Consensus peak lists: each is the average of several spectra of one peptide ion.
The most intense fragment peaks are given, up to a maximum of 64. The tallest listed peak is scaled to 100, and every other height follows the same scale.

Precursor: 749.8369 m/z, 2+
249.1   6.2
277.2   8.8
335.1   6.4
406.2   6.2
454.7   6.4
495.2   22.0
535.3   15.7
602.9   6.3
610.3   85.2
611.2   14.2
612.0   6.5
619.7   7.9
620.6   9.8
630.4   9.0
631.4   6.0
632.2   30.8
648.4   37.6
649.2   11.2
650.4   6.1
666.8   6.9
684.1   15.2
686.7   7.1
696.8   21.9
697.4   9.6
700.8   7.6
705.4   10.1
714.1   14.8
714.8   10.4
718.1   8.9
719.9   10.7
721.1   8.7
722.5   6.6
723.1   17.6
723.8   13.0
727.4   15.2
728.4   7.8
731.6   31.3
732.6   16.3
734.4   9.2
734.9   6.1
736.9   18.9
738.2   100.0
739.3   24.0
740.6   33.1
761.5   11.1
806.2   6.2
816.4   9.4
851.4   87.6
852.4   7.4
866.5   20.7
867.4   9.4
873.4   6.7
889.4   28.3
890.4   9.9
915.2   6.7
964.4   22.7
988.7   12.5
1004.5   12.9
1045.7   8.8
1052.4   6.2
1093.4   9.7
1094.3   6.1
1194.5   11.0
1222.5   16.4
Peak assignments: y2 +C[+57.0215]R (335.1) | y3 +C[+57.0215] (495.2) | y4 +D (610.3) | y5 +Q (738.2) | y6 +L (851.4) | y7 +I (964.4) | y8 +E (1093.4) | y9 +E (1222.5) | b2 +IY (277.2) | b3 +E (406.2) | b4 +E (535.3) | b5 +I (648.4) | b6 +L (761.5) | b7 +Q (889.4) | b8 +D (1004.5) | y9-H2O^2+ (602.9) | b5-H2O (630.4) | a2 (249.1) | p-H2O^2+ (740.6) | y4 iso1 (611.2) | y5 iso1 (739.3) | y6 iso1 (852.4) | b7 iso1 (890.4) | y8 iso1 (1094.3)
Suggested sequence: IYEEILQDC[+57.0215]C[+57.0215]R (prob. 99%)
Chemical formula: C62H99N17O22S2
Intensity explained: 56%
Cleavages seen: 8 of 10
Taxon: Schizosaccharomyces pombe
Order not shown by the fragments: I1-Y2, C10-R11

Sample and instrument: Species of origin: Schizosaccharomyces pombe. Fragmentation used: CID. MS2 resolution: low (0.5 m/z tolerance).